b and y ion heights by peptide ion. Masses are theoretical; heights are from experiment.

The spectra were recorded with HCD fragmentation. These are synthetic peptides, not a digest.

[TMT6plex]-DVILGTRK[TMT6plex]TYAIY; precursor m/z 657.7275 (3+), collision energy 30
182.08,75 = y_1 | 295.17,50 = y_2 |
345.20,100 = b_1 | 444.27,25 = b_2 |
492.81,50 = b_7++ | 557.35,50 = b_3 |
651.37,50 = y_9++ | 670.43,25 = b_4 |
764.46,50 = y_11++ | 813.99,100 = y_12++ |
839.01,50 = b_11++ | 895.55,25 = b_12++

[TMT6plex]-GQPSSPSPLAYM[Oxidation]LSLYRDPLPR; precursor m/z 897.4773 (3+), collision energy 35
175.12,5 = y_1 | 272.17,7 = y_2 |
287.19,5 = b_1 | 415.25,17 = b_2 |
482.31,100 = y_4 | 599.34,3 = b_4 |
686.37,8 = b_5 | 862.46,1 = y_14++ |
870.45,9 = b_7 | 1080.59,3 = b_9 |
1105.06,14 = b_18++ | 1138.59,2 = y_20++ |
1151.63,4 = b_10 | 1314.69,1 = b_11

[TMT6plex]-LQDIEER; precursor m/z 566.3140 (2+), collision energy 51
175.12,100 = y_1 | 304.16,54 = y_2 |
343.25,39 = b_1 | 433.20,5 = y_3 |
471.31,23 = b_2 | 546.29,26 = y_4 |
586.34,98 = b_3 | 661.32,3 = y_5 |
699.42,5 = b_4 | 828.47,3 = b_5

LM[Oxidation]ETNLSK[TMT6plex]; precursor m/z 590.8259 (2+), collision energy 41
261.13,26 = b_2 | 376.28,48 = y_1 |
390.17,7 = b_3 | 463.31,100 = y_2 |
576.39,32 = y_3 | 690.43,32 = y_4 |
791.48,23 = y_5 | 920.53,23 = y_6

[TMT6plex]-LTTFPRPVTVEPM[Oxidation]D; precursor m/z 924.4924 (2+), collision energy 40
281.08,45 = y_2 | 343.25,96 = b_1 |
378.13,61 = y_3 | 444.30,48 = b_2 |
521.82,5 = b_7++ | 545.35,71 = b_3 |
571.35,7 = b_8++ | 621.87,26 = b_9++ |
671.41,28 = b_10++ | 692.42,100 = b_4 |
735.93,82 = b_11++ | 784.46,19 = b_12++ |
789.47,5 = b_5 | 945.57,8 = b_6 |
1042.62,4 = b_7 | 1141.69,3 = b_8 |
1242.74,8 = b_9 | 1470.85,20 = b_11

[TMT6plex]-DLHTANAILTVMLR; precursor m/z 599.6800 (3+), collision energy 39
175.12,28 = y_1 | 288.20,5 = y_2 |
298.17,64 = b_3++ | 345.20,45 = b_1 |
348.70,61 = b_4++ | 384.22,28 = b_5++ |
441.24,100 = b_6++ | 458.28,70 = b_2 |
476.76,73 = b_7++ | 518.31,15 = y_4 |
533.30,4 = b_8++ | 595.34,29 = b_3 |
619.36,40 = y_5 | 696.39,4 = b_4 |
732.44,59 = y_6 | 767.42,3 = b_5 |
845.53,21 = y_7 | 881.47,4 = b_6 |
916.56,11 = y_8 | 952.50,3 = b_7 |
1030.61,14 = y_9 | 1101.64,7 = y_10 |
1202.69,2 = y_11

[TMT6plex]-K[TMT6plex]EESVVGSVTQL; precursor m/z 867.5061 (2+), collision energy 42
132.10,8 = y_1 | 260.16,8 = y_2 |
361.21,4 = y_3 | 565.84,70 = b_6++ |
587.43,22 = b_1 | 594.36,100 = b_7++ |
637.87,64 = b_8++ | 687.41,5 = b_9++ |
716.47,12 = b_2 | 737.93,2 = b_10++ |
802.47,2 = y_8 | 845.51,20 = b_3 |
932.55,33 = b_4 | 1031.61,28 = b_5 |
1130.68,12 = b_6 | 1187.70,12 = b_7 |
1274.74,10 = b_8 | 1373.80,2 = b_9

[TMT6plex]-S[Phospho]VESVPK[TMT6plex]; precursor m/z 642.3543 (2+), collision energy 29
376.28,6 = y_1 | 397.17,28 = b_1 |
473.33,100 = y_2 | 496.24,3 = b_2 |
572.40,12 = y_3 | 625.28,17 = b_3 |
659.43,20 = y_4 | 712.31,2 = b_4 |
788.47,13 = y_5 | 811.38,6 = b_5 |
887.54,13 = y_6

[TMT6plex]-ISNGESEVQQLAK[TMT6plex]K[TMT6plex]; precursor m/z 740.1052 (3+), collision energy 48
343.25,100 = b_1 | 376.28,81 = y_1 |
430.29,54 = b_2 | 459.33,7 = y_4++ |
544.33,39 = b_3 | 601.35,45 = b_4 |
730.39,67 = b_5 | 733.53,20 = y_2 |
804.57,22 = y_3 | 817.43,46 = b_6 |
917.65,8 = y_4 | 946.47,79 = b_7 |
1045.54,12 = b_8 | 1173.59,8 = b_9 |
1301.65,6 = b_10

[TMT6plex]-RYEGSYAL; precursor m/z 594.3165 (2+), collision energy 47
132.10,100 = y_1 | 203.14,34 = y_2 |
368.20,40 = b_4++ | 386.27,33 = b_1 |
411.72,50 = b_5++ | 493.25,21 = b_6++ |
549.33,6 = b_2 | 678.38,27 = b_3 |
735.40,26 = b_4 | 822.43,36 = b_5 |
985.49,7 = b_6

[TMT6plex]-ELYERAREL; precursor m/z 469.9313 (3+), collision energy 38
132.10,10 = y_1 | 322.70,19 = y_5++ |
359.21,75 = b_1 | 387.22,2 = y_6++ |
417.25,19 = y_3 | 460.76,17 = b_5++ |
468.75,23 = y_7++ | 472.30,100 = b_2 |
488.28,27 = y_4 | 496.27,13 = b_6++ |
525.29,23 = y_8++ | 635.36,27 = b_3 |
764.40,10 = b_4

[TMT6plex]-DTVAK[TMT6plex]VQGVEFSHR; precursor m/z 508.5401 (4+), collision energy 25
175.12,8 = y_1 | 273.64,6 = y_4++ |
312.18,6 = y_2 | 338.16,8 = y_5++ |
387.70,6 = y_6++ | 399.21,17 = y_3 |
416.21,6 = y_7++ | 446.24,8 = b_2 |
487.31,100 = b_5++ | 536.84,53 = b_6++ |
545.31,14 = b_3 | 546.28,33 = y_4 |
600.87,22 = b_7++ | 629.38,64 = b_8++ |
675.32,39 = y_5 | 678.92,17 = b_9++ |
743.44,11 = b_10++ | 774.39,3 = y_6 |
831.41,19 = y_7 | 959.47,3 = y_8

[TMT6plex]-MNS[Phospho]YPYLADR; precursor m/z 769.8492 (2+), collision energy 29
175.12,100 = y_1 | 290.15,9 = y_2 |
474.27,10 = y_4 | 475.25,25 = b_2 |
734.38,50 = y_6 | 897.45,49 = y_7 |
1065.43,8 = b_6 | 1178.49,5 = y_9 |
1249.55,5 = b_8 | 1364.58,9 = b_9